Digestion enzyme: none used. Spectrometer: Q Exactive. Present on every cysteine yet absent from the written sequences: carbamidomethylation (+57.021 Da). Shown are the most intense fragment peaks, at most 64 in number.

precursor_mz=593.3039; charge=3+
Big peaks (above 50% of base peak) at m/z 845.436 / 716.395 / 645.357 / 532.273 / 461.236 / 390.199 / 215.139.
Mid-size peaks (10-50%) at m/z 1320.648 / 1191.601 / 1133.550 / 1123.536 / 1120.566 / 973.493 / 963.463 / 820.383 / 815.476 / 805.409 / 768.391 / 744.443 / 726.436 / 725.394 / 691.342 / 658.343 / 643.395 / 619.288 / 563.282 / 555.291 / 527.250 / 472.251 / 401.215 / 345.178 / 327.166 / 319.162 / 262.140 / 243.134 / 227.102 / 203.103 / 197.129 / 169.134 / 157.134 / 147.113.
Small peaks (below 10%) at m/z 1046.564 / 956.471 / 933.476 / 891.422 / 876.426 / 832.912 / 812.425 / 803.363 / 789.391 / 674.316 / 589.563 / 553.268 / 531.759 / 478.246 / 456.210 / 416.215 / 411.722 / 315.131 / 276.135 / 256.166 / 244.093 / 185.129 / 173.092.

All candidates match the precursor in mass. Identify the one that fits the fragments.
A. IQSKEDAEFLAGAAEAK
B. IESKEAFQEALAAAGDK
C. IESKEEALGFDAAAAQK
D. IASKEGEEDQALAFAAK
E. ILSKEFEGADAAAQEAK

B, that is, IESKEAFQEALAAAGDK. b and y ions with a match: 2 for A, 21 for B, 6 for C, 4 for D and 2 for E.

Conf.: 99%
Annotated peaks: y1 at 147.113 | int(AL-CO) at 157.134 | int(AL) at 185.129 | a2 at 215.139 | b2 at 243.134 | int(AGD) at 244.093 | int(ALA) at 256.166 | y2 at 262.140 | int(FQ) at 276.135 | int(AAGD) at 315.131 | y3 at 319.162 | int(ESK-H2O) at 327.166 | int(ESK) at 345.178 | y4 at 390.199 | int(SKEA) at 416.215 | y5 at 461.236 | y10-H2O++ at 478.246 | b9++ at 531.759 | y6 at 532.273 | y7 at 645.357 | b6 at 658.343 | y8 at 716.395 | y15++ at 768.391 | b7 at 805.409 | y16++ at 832.912 | y9 at 845.436 | b8 at 933.476 | y10-NH3 at 956.471 | y10 at 973.493 | y11 at 1120.566 | b10 at 1133.550 | y12 at 1191.601 | y13 at 1320.648